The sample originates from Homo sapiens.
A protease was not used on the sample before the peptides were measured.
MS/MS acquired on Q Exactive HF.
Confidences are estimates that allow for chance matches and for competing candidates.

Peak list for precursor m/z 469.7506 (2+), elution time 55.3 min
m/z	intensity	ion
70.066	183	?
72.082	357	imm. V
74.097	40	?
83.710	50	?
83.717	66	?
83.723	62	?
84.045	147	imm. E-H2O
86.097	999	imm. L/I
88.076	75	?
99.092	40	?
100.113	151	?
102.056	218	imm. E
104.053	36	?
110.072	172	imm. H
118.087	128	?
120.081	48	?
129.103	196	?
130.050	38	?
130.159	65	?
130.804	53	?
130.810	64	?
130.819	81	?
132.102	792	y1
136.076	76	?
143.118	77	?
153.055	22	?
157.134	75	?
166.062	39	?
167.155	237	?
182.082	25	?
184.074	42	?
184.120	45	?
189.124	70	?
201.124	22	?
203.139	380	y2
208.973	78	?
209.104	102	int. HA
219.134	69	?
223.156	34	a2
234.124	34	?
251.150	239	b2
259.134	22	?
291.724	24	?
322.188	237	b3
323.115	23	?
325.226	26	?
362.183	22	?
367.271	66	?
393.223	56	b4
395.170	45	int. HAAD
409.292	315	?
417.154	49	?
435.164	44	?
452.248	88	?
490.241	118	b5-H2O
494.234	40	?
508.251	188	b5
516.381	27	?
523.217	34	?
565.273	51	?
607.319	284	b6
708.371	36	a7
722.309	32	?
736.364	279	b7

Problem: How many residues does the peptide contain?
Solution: The peptide has 9 residues.

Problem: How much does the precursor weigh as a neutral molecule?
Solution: 937.487 Da, from (m/z − 1.00728) × 2.

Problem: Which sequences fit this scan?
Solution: LHAADVEAL [secure]

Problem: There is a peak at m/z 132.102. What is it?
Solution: You are looking at y1 at m/z 132.102, which corresponds to the last residue (L), charge 1+.